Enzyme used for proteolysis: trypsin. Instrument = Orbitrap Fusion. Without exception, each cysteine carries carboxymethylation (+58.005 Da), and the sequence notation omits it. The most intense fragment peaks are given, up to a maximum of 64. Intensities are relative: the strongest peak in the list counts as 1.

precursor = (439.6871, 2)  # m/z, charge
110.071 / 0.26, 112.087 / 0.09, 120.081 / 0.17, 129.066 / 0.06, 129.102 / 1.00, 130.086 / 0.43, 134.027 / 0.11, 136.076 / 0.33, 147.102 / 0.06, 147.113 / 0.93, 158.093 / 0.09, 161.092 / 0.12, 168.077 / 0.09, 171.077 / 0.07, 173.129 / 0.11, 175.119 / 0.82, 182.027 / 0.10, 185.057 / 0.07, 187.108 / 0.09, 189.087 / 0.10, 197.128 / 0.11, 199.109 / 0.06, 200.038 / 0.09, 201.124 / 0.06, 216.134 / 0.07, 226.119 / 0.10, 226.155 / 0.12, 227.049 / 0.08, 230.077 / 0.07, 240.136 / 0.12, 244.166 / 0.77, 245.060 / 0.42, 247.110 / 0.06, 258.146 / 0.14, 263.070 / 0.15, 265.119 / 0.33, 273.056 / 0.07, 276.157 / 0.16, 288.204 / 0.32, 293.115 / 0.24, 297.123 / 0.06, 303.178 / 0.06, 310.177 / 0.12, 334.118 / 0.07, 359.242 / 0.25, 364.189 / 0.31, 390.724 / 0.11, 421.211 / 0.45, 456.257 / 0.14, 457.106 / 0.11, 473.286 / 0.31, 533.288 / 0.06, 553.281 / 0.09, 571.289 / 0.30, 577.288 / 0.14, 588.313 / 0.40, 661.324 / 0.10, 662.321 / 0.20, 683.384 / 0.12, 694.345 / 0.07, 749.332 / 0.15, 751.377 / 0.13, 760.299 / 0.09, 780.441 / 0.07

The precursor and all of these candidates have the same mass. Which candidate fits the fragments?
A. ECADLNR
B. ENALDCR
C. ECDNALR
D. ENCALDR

(C)

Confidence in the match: high
Peak assignments: 175.119 is y(1) | 288.204 is y(2) | 359.242 is y(3) | 473.286 is y(4) | 588.313 is y(5) | 749.332 is y(6) | 158.093 is y(1)-17 | 456.257 is y(4)-17 | 571.289 is y(5)-17 | 273.056 is b(2)-18 | 263.070 is a(2) | 112.087 is imm R-17